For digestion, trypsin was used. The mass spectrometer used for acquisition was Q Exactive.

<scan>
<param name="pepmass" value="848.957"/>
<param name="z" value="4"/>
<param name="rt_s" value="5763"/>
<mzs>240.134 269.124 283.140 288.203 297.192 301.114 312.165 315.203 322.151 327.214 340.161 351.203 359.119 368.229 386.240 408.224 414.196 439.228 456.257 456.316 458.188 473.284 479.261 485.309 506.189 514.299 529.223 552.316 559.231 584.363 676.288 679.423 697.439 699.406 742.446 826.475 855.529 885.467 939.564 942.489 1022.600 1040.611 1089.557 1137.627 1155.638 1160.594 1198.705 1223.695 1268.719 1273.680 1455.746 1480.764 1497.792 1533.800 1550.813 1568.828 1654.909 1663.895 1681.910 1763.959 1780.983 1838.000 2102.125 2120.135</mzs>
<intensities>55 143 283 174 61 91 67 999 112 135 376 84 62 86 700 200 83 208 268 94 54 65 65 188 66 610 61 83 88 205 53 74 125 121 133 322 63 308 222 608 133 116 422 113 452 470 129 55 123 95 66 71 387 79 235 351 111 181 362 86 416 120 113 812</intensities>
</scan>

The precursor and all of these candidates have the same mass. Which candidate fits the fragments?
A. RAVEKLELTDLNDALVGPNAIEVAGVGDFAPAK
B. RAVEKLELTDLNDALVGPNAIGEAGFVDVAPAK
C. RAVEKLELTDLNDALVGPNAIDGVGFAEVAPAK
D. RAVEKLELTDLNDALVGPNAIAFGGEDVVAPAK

(D)
In terms of matched b and y ions, the counts are 20 for A, 22 for B, 21 for C and 24 for D.

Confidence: high, 99%
What each peak is: 240.134 is internal APA; 269.124 is internal GPN; 283.140 is internal PNA; 297.192 is y3-H2O; 301.114 is internal NDA; 315.203 is y3; 327.214 is b3; 340.161 is internal GPNA; 359.119 is internal GGED; 368.229 is y4-H2O; 386.240 is y4; 414.196 is internal LNDA; 439.228 is b4-NH3; 456.257 is b4; 458.188 is internal DLND; 485.309 is y5; 679.423 is b6-H2O; 697.439 is b6; 699.406 is y7; 826.475 is b7; 885.467 is y9; 939.564 is b8; 942.489 is y10; 1022.600 is b9-H2O; 1040.611 is b9; 1089.557 is y11; 1137.627 is b10-H2O; 1155.638 is b10; 1160.594 is y12; 1268.719 is b11; 1273.680 is y13; 1480.764 is b13-NH3; 1497.792 is b13; 1533.800 is y30++; 1550.813 is b14-H2O; 1568.828 is b14; 1663.895 is b15-H2O; 1681.910 is b15; 1763.959 is b16-NH3; 1780.983 is b16; 1838.000 is b17; 2102.125 is b20-H2O; 2120.135 is b20
Probable co-eluting peptide: IANSITELIGQTPIVK, charge 2, m/z 849.00; its peaks: 456.316 is y4; 742.446 is y7; 855.529 is y8; 1198.705 is y11